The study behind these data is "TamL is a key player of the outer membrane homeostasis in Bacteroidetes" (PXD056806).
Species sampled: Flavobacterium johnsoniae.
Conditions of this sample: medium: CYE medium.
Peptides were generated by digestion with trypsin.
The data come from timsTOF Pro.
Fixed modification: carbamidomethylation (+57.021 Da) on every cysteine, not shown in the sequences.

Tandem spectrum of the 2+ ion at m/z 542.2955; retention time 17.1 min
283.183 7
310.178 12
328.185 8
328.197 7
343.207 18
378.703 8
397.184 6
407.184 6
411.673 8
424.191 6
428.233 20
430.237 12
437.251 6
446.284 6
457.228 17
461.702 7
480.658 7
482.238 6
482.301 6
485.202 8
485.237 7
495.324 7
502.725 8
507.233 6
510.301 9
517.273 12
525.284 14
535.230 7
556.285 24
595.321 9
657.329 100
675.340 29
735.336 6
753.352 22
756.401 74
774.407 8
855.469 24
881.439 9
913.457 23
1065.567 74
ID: no peptide assigned
Precursor neutral mass: 1082.576 Da